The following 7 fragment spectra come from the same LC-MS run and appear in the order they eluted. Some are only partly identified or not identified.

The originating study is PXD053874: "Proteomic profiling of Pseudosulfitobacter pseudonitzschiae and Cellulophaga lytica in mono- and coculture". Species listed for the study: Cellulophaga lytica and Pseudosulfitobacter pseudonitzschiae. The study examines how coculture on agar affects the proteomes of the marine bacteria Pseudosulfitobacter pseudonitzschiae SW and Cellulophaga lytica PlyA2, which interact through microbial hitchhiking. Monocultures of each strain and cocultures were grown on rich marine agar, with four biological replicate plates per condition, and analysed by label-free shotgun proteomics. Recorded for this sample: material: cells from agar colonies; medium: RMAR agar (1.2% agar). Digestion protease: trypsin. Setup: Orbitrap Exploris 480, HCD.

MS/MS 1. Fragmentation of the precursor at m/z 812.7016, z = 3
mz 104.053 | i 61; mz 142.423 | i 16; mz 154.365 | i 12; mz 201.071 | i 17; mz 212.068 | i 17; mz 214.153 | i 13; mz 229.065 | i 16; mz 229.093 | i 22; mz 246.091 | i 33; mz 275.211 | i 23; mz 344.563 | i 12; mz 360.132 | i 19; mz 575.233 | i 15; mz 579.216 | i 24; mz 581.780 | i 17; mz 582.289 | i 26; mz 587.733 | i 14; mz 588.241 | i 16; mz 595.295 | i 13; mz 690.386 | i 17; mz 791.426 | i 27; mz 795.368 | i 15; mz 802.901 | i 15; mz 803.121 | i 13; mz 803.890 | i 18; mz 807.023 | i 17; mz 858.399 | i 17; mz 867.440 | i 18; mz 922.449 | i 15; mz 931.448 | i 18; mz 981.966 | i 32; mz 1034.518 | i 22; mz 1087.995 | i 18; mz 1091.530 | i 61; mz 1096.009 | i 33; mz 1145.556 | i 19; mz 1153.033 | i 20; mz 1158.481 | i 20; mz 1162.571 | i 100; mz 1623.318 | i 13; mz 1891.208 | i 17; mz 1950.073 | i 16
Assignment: MNNNTEQNN[Deamidated]NVAGNETSDNVKK, 30%; or MNNNTEQN[Deamidated]NNVAGNETSDNVKK, 30%; or MNNNTEQNNN[Deamidated]VAGNETSDNVKK, 15%; or MNNNTEQ[Deamidated]NNNVAGNETSDNVKK, 5%
Peaks accounted for, assuming the first: {"y11": 1162.571, "y10": 1091.530, "imm(M)": 104.053, "b2": 246.091, "y20++": 1096.009, "y18++": 981.966, "y7": 791.426, "y2": 275.211, "y9": 1034.518, "int NN": 229.093, "y21++": 1153.033, "y11-NH3": 1145.556, "b3": 360.132, "y17++": 931.448, "y16-NH3++": 858.399, "y6": 690.386, "prec-NH3+++": 807.023, "y11++": 581.780, "b2-NH3": 229.065, "y17-H2O++": 922.449, "b5": 575.233, "y15++": 802.901}

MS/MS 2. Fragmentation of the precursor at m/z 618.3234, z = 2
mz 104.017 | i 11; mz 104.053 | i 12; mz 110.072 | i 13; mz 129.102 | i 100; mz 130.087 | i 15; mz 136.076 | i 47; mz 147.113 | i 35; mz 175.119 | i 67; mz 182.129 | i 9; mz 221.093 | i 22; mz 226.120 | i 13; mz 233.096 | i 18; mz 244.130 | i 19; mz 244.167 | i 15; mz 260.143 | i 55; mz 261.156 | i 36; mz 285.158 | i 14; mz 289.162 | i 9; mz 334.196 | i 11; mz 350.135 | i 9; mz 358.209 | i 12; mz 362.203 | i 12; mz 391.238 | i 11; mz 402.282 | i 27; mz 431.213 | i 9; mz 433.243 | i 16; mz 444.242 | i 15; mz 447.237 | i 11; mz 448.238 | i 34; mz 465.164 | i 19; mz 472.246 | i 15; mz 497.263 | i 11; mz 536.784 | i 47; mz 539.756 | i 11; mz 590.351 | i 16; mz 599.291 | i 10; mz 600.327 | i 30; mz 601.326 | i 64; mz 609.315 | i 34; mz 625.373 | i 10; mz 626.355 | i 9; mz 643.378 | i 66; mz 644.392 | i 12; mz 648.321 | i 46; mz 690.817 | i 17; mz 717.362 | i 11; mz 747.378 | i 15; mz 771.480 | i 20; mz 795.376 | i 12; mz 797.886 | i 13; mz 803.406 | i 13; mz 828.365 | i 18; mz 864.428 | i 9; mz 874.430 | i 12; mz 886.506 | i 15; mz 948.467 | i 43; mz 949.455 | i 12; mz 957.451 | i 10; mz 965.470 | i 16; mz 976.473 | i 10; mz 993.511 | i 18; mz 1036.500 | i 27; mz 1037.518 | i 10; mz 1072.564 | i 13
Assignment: YGEDKPIATNK, 90%
Peaks accounted for: {"y1-H2O": 129.102, "y6": 643.378, "imm(Y)": 136.076, "y10++": 536.784, "y2": 261.156, "y1": 147.113, "prec-H2O++": 609.315, "b2": 221.093, "y7": 771.480, "b4": 465.164, "y2-NH3": 244.130, "y4": 433.243, "y1-NH3": 130.087, "y8": 886.506, "y10": 1072.564, "b7": 803.406, "y3": 362.203, "b8": 874.430, "y6-H2O": 625.373, "y6-NH3": 626.355, "b3": 350.135}

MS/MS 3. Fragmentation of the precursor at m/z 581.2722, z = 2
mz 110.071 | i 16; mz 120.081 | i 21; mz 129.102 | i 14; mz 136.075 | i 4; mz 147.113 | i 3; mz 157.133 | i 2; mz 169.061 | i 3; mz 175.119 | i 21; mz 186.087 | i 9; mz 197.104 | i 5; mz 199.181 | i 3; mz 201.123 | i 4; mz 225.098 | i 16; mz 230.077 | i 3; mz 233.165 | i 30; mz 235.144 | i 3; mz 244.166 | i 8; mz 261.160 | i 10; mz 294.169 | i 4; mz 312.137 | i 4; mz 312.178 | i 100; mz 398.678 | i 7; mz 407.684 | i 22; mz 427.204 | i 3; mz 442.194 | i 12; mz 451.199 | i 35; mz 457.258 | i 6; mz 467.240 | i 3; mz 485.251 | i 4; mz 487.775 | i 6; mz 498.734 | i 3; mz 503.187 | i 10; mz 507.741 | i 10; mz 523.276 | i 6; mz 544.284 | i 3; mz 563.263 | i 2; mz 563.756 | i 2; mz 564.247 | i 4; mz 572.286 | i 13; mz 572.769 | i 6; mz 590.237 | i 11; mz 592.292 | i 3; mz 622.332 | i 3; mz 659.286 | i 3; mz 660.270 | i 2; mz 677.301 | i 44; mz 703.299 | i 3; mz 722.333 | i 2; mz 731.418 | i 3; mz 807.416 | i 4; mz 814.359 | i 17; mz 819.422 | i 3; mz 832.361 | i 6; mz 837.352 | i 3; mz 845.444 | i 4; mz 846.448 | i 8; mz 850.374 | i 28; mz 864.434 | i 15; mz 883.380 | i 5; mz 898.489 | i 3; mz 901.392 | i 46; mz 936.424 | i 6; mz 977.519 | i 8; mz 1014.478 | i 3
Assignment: FLSHSYDHR, 90%
Peaks accounted for: {"y2": 312.178, "y7": 901.392, "y5": 677.301, "y7++": 451.199, "a2": 233.165, "b7": 850.374, "y6++": 407.684, "y1": 175.119, "imm(F)": 120.081, "y6": 814.359, "int SH": 225.098, "imm(H)": 110.071, "b5": 572.286, "y7-H2O++": 442.194, "b2": 261.160, "y8++": 507.741, "int HSYD": 503.187, "y6-H2O++": 398.678, "b7-H2O": 832.361, "prec-NH3++": 572.769, "a4": 457.258, "y7-H2O": 883.380, "int SH-CO": 197.104, "y2-H2O": 294.169, "b4": 485.251, "int LS": 201.123, "imm(Y)": 136.075, "y5-H2O": 659.286, "b4-H2O": 467.240, "y8": 1014.478, "y3": 427.204, "y8-H2O++": 498.734, "y5-NH3": 660.270}

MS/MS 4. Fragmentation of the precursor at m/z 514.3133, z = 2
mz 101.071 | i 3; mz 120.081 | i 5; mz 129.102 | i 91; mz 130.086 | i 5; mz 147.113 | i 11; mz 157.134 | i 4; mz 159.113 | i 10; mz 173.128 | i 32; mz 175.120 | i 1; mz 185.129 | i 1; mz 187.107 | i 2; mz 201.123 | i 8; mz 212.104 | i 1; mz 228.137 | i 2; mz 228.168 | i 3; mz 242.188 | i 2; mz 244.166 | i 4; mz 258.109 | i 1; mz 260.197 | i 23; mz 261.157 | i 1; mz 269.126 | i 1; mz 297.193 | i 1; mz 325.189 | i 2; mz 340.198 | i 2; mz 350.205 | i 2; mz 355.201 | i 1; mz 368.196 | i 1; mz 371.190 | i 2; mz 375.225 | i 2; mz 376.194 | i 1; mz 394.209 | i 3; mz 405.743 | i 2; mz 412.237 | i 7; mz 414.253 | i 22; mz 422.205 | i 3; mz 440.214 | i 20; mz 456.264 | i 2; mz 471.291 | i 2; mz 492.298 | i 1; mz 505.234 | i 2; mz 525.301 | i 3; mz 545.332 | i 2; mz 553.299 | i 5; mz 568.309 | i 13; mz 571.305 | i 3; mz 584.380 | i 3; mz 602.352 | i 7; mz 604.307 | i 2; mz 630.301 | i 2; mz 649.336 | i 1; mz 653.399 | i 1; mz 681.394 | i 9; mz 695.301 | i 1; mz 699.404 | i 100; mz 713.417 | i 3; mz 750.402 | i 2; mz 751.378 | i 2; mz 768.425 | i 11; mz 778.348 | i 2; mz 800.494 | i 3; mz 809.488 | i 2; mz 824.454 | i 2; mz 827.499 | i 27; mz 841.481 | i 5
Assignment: TVKPGGLDLK, 99%
Peaks accounted for: {"y7": 699.404, "y1-H2O": 129.102, "a2": 173.128, "y8": 827.499, "y2": 260.197, "y8++": 414.253, "int PGGLD": 440.214, "b8": 768.425, "y1": 147.113, "y7-H2O": 681.394, "b2": 201.123, "y6": 602.352, "int PGGLDL": 553.299, "y1-NH3": 130.086, "int VK": 228.168, "y8-NH3++": 405.743, "y7++": 350.205, "y8-H2O": 809.488, "y2-H2O": 242.188, "int KPGG": 340.198, "y5": 545.332, "y3": 375.225, "int PGGL": 325.189, "int PGG": 212.104, "b7": 653.399}

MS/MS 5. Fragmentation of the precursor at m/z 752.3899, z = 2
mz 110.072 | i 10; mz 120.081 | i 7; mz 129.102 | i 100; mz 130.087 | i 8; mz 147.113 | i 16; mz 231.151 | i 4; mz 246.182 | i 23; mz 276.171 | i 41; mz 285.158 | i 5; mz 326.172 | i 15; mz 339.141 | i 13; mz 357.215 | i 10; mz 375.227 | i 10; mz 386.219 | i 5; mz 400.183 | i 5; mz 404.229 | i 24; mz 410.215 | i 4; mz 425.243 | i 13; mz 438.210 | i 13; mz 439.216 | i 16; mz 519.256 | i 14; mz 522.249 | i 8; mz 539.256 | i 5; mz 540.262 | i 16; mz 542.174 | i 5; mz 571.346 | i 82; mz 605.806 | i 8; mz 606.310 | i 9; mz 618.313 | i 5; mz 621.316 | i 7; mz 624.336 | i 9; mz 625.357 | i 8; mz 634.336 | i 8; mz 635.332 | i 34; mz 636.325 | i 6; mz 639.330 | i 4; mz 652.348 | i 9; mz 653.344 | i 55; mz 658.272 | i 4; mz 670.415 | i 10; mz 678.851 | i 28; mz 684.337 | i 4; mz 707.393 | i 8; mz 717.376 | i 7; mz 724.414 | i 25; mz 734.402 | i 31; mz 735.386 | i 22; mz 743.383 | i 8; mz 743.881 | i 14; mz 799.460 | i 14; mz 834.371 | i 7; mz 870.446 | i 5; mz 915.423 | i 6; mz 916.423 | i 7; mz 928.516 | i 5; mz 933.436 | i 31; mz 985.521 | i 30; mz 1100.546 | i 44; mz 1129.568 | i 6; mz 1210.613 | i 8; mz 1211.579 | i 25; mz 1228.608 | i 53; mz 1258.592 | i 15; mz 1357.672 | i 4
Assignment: FKQDGEEVPVEVK, 99%
Peaks accounted for: {"y1-H2O": 129.102, "y5": 571.346, "y11": 1228.608, "y10": 1100.546, "b2": 276.171, "b8": 933.436, "y9": 985.521, "y12++": 678.851, "y11-NH3": 1211.579, "b3": 404.229, "y2": 246.182, "y1": 147.113, "int EVP": 326.172, "b11": 1258.592, "y7": 799.460, "b4": 519.256, "prec-NH3++": 743.881, "int EVPV": 425.243, "y6": 670.415, "y3-H2O": 357.215, "y3": 375.227, "y11-H2O++ M+1": 606.310, "y1-NH3": 130.087, "y11-H2O": 1210.613, "prec-H2O++": 743.383, "y11-H2O++": 605.806, "b7": 834.371, "imm(F)": 120.081, "b8-NH3": 916.423, "b10": 1129.568, "b8-H2O": 915.423, "b3-H2O": 386.219, "y8": 928.516, "b12": 1357.672}

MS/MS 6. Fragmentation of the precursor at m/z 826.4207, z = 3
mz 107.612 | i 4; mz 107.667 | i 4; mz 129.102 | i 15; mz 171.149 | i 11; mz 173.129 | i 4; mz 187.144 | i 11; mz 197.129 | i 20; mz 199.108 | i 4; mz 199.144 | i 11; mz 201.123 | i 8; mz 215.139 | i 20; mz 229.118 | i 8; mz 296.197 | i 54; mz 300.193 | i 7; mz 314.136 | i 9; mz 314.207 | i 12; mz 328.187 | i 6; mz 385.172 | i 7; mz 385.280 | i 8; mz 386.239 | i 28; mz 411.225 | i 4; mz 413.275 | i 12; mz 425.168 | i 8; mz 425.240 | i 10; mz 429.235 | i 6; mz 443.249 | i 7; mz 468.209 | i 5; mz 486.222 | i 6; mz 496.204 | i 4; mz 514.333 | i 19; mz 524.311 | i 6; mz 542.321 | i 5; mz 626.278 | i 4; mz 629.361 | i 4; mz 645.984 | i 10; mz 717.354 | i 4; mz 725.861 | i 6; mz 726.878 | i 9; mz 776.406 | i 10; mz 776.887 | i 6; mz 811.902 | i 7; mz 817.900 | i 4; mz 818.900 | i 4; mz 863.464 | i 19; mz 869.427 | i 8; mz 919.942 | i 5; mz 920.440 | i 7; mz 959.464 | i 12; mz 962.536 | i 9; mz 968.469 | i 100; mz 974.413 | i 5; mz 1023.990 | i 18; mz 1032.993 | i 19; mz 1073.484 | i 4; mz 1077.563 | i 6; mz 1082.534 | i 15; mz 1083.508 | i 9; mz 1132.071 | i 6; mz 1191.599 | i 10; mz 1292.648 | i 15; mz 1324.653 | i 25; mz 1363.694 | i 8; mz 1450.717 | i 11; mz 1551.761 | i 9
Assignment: LTVVEPTDATSATNDVSFDKPAAK, 99%
Peaks accounted for: {"y19++": 968.469, "b3-H2O": 296.197, "y4": 386.239, "b2": 215.139, "b2-H2O": 197.129, "y20++": 1032.993, "y5": 514.333, "y8": 863.464, "y20-H2O++": 1023.990, "y1-H2O": 129.102, "y12": 1292.648, "y21++": 1082.534, "b4": 413.275, "y19-H2O++": 959.464, "b3": 314.207, "int VV-CO": 171.149, "a2": 187.144, "int VV": 199.144, "y14": 1450.717, "int VVEP": 425.240, "y11": 1191.599, "y9": 962.536, "y15": 1551.761, "int PTD": 314.136, "y13": 1363.694, "y17++": 869.427, "y2-NH3": 201.123, "int VE": 229.118, "a4": 385.280, "int PTDA": 385.172, "int TVV": 300.193, "y18++ M+1": 920.440, "y16++": 811.902, "y22++": 1132.071, "y14++": 725.861, "int PTDAT": 486.222, "int TVVE": 429.235, "b5-H2O": 524.311, "int VVE": 328.187, "y10": 1077.563, "b5": 542.321, "y18++": 919.942, "y6": 629.361, "y14-NH3++": 717.354, "int PT": 199.108}

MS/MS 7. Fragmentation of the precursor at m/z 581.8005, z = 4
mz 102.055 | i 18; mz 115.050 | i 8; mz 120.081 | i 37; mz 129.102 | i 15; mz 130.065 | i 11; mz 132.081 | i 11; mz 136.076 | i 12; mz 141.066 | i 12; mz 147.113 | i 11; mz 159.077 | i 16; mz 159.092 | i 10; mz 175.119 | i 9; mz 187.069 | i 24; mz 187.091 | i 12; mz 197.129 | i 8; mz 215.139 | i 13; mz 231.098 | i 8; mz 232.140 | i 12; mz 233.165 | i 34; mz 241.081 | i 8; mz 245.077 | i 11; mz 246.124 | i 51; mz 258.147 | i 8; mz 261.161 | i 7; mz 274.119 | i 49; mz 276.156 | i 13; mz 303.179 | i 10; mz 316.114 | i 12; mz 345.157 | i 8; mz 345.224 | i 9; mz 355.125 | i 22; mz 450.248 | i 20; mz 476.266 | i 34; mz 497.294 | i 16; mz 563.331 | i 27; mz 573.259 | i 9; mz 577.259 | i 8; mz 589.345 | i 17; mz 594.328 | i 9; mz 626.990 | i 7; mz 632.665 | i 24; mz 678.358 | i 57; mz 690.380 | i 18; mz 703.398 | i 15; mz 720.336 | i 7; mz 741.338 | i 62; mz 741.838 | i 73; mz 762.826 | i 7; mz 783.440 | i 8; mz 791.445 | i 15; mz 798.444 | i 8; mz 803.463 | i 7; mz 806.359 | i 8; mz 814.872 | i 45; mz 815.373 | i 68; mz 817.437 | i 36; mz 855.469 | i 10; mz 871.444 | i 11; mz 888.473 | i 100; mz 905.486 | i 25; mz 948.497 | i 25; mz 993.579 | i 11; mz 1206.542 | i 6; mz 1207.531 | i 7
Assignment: ADEIDANTEHLAQLLTKEQGK, 90%
Peaks accounted for: {"y17++": 948.497, "b2": 187.069, "y17+++": 632.665, "imm(E)": 102.055, "y6": 690.380, "a2": 159.077, "y1-H2O": 129.102, "b3": 316.114, "y1": 147.113, "y15++": 855.469, "y16+++": 594.328, "y14++": 798.444, "y7": 803.463}